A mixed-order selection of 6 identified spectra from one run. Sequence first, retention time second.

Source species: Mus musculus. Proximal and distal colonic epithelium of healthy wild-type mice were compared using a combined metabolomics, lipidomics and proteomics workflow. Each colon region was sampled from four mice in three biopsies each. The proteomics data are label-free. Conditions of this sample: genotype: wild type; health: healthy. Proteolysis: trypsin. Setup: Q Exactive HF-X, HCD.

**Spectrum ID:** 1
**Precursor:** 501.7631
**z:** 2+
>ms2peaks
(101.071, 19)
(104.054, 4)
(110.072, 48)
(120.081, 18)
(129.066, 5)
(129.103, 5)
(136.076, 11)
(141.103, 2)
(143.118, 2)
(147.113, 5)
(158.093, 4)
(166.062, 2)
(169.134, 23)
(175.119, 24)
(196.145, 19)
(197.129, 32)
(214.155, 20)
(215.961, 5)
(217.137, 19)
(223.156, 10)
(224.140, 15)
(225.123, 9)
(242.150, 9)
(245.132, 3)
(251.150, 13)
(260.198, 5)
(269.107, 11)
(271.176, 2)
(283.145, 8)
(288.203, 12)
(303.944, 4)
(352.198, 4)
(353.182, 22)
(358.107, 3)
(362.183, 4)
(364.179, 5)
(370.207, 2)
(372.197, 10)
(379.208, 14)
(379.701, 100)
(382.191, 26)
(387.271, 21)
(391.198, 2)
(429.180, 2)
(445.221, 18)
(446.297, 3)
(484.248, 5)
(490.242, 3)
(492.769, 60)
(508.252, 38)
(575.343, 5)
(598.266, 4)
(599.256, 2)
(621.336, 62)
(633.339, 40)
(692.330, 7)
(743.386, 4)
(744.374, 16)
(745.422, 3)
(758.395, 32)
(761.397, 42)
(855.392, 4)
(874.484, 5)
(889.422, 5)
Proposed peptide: LMHLEFGR (99%)
Ion assignments: 104.05: immonium M | 110.07: immonium H | 120.08: immonium F | 158.09: y1-NH3 | 175.12: y1 | 217.14: a2 | 223.16: internal-HL-CO | 245.13: b2 | 251.15: internal-HL | 269.11: internal-MH | 362.18: y3-NH3 | 364.18: b3-H2O | 379.21: y3 | 379.70: y6^2+ | 382.19: b3 | 445.22: y7^2+ | 490.24: y4-H2O | 508.25: y4 | 621.34: y5 | 758.40: y6
Likely interfering peptide: QLQMDVIR (2+, m/z 501.77): 242.15: b2 | 288.20: y2 | 370.21: b3 | 387.27: y3 | 633.34: y5 | 761.40: y6 | 874.48: y7
Elution time: 64.6 minutes

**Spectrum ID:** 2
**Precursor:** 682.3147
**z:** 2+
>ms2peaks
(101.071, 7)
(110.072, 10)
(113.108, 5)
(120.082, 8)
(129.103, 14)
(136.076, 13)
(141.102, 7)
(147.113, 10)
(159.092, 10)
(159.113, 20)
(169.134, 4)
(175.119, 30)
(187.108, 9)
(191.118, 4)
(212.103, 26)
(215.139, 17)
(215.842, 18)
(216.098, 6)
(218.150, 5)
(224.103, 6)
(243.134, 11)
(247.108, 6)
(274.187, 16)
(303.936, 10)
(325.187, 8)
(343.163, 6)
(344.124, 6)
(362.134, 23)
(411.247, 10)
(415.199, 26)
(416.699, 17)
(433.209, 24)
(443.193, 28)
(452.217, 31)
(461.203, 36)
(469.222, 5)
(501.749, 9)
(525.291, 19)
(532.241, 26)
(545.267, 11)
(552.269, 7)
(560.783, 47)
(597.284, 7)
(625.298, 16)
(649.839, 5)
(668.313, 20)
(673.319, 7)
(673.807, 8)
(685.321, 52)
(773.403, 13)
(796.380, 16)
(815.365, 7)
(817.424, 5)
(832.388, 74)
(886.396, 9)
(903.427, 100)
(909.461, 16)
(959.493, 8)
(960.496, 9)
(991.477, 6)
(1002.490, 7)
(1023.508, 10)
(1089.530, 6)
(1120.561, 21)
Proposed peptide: [-17.0265]-QYSVAFC[+57.0215]NHVR (99%)
Ion assignments: 101.07: immonium Q | 110.07: immonium H | 120.08: immonium F | 136.08: immonium Y | 159.11: internal-SV-CO | 175.12: y1 | 187.11: internal-SV | 247.11: a2 | 274.19: y2 | 343.16: y5^2+ | 344.12: b3-H2O | 362.13: b3 | 411.25: y3 | 416.70: y6^2+ | 433.21: a4 | 443.19: b4-H2O | 452.22: y7^2+ | 461.20: b4 | 501.75: y8^2+ | 525.29: y4 | 532.24: b5 | 545.27: y9^2+ | 673.81: parent-NH3^2+ | 685.32: y5 | 815.37: y6-NH3 | 832.39: y6 | 886.40: y7-NH3 | 903.43: y7 | 1002.49: y8 | 1089.53: y9
Elution time: 64.7 minutes

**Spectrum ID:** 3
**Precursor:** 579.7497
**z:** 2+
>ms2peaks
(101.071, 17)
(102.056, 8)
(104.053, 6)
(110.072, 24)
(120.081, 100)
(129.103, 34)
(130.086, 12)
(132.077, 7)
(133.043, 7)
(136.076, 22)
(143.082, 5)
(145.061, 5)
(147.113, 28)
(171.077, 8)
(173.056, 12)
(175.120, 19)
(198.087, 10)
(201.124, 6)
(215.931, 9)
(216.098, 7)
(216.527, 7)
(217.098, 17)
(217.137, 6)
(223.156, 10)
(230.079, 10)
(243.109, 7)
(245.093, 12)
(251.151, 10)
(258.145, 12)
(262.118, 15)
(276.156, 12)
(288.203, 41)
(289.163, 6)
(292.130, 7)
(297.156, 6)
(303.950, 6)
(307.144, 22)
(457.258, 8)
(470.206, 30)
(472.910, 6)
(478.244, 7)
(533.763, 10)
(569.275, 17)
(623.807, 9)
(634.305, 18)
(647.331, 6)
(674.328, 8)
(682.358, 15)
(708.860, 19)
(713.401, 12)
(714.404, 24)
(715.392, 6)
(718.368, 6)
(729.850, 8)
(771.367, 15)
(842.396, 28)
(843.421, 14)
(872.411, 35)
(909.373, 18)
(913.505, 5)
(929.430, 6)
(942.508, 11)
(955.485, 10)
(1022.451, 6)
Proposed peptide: DGGSC[+57.0215]LVYC[+57.0215]K (99%)
Ion assignments: 129.10: y1-H2O | 130.09: y1-NH3 | 133.04: immonium C(cam) | 136.08: immonium Y | 145.06: a2 | 147.11: y1 | 173.06: b2 | 230.08: b3 | 307.14: y2 | 470.21: y3 | 569.28: y4 | 682.36: y5 | 842.40: y6 | 929.43: y7
Elution time: 45.1 minutes

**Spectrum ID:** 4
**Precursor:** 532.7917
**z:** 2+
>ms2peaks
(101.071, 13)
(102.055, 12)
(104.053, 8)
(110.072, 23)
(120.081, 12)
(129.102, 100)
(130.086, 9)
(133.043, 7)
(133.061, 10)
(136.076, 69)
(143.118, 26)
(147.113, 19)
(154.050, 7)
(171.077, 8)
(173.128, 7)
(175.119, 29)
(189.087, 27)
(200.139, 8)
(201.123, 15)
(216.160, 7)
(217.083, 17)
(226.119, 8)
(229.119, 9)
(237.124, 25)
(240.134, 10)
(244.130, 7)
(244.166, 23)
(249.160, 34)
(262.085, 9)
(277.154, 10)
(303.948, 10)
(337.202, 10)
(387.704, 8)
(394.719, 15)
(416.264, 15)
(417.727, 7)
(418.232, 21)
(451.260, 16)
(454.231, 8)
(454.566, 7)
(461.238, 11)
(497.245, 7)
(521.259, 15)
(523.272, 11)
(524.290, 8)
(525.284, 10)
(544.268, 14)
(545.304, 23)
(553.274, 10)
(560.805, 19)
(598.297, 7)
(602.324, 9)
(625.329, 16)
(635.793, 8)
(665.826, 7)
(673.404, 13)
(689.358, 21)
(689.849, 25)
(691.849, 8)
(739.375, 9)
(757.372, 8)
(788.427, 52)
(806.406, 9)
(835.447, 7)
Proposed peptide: YLDKELAGR (99%)
Ion assignments: 102.06: immonium E | 136.08: immonium Y | 175.12: y1 | 249.16: a2 | 277.15: b2 | 337.20: y6^2+ | 394.72: y7^2+ | 416.26: y4 | 451.26: y8^2+ | 545.30: y5 | 673.40: y6 | 788.43: y7
Elution time: 41.8 minutes

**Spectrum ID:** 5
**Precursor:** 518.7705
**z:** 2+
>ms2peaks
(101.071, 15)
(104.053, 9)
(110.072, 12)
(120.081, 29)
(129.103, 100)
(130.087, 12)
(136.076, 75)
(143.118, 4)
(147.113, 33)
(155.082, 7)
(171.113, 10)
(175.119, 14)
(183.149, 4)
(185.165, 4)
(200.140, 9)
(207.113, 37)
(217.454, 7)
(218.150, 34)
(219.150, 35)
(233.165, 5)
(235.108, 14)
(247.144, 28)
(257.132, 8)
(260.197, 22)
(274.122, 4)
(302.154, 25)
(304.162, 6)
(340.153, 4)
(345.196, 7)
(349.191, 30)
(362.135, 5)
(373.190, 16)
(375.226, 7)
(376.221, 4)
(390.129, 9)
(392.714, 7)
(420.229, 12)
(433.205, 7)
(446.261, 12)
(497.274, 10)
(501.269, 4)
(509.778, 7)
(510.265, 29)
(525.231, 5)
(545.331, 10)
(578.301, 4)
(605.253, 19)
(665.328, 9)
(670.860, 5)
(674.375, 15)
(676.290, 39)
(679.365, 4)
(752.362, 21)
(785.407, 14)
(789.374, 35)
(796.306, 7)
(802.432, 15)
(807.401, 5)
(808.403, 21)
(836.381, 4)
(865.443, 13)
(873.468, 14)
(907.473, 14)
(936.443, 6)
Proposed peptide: YAQEVADLK (99%)
Ion assignments: 101.07: immonium Q | 129.10: y1-H2O | 130.09: y1-NH3 | 136.08: immonium Y | 147.11: y1 | 207.11: a2 | 235.11: b2 | 260.20: y2 | 375.23: y3 | 392.71: y7-H2O^2+ | 446.26: y4 | 545.33: y5 | 674.38: y6 | 785.41: y7-NH3 | 802.43: y7 | 873.47: y8
Elution time: 47.0 minutes

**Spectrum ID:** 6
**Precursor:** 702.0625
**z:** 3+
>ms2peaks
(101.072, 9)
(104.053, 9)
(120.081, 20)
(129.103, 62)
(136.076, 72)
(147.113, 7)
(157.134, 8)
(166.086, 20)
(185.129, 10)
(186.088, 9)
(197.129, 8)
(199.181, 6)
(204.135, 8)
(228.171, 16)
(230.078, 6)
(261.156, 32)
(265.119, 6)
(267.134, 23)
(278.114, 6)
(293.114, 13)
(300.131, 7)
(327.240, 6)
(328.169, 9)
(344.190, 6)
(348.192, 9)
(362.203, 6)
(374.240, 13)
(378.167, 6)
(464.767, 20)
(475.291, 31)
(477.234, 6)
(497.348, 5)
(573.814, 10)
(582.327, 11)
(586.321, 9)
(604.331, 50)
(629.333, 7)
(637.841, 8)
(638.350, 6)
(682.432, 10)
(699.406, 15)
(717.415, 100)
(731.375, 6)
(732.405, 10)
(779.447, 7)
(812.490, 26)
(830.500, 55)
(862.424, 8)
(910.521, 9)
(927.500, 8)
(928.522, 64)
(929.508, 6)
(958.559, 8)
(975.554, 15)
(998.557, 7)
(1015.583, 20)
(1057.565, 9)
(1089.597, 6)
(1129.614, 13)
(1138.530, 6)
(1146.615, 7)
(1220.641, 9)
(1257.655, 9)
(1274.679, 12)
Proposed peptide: VKVGLSDLYNGQILETIGGK (99%)
Ion assignments: 101.07: immonium Q | 129.10: y1-H2O | 136.08: immonium Y | 147.11: y1 | 186.09: internal-GQ | 204.14: y2 | 228.17: b2 | 261.16: y3 | 278.11: internal-YN | 300.13: internal-NGQ | 327.24: b3 | 374.24: y4 | 475.29: y5 | 497.35: b5 | 573.81: b11^2+ | 586.32: y6-H2O | 604.33: y6 | 629.33: b12-NH3^2+ | 637.84: b12^2+ | 699.41: b7 | 717.42: y7 | 812.49: b8 | 830.50: y8 | 958.56: y9 | 975.55: b9 | 998.56: y10-NH3 | 1015.58: y10 | 1089.60: b10 | 1129.61: y11 | 1146.62: b11 | 1257.66: b12-NH3 | 1274.68: b12
Elution time: 98.9 minutes